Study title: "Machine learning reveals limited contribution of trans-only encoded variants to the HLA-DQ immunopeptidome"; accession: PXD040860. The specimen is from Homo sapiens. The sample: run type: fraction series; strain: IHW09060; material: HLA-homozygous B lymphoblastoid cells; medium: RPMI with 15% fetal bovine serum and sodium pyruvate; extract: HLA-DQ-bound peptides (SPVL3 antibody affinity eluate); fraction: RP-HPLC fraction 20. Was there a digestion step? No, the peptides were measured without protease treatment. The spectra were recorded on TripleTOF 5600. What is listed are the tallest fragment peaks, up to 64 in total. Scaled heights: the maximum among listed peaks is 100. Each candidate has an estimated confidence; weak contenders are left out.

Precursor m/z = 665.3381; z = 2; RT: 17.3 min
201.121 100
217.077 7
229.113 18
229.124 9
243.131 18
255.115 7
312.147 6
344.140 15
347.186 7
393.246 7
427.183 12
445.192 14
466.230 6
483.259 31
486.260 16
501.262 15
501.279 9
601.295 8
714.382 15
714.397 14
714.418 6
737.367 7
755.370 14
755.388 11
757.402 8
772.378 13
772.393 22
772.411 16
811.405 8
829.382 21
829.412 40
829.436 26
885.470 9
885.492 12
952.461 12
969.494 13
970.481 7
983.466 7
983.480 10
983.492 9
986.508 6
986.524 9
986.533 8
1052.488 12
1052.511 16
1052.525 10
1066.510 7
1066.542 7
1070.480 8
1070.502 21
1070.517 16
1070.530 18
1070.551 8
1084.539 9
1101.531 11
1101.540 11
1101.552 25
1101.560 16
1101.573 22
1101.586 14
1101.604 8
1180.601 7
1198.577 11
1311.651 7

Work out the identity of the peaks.
201.121,a2
217.077,internal DT
229.113,b2
243.131,y2-17
344.140,b3
347.186,y3
427.183,b4-18
445.192,b4
483.259,y5-18
486.260,internal DTLR
501.262,y5
714.382,b6
755.370,y7-17
772.393,y7
811.405,b7-18
829.412,b7
885.470,y8
969.494,y9-17
970.481,y9-17 isotope
983.480,b9
986.524,y9
1052.511,b10-18
1070.517,b10
1084.539,y10-17
1101.552,y10
1180.601,b11-18
1198.577,b11

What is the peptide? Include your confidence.
DIDTLRDPGSQL
Conf.: 99%

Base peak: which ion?
For m/z 201.121, the assignment is a2: the first 2 residues (DI), charge 1+, minus CO.

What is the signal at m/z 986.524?
The ion y9 accounts for m/z 986.524: the last 9 residues (TLRDPGSQL), charge 1+.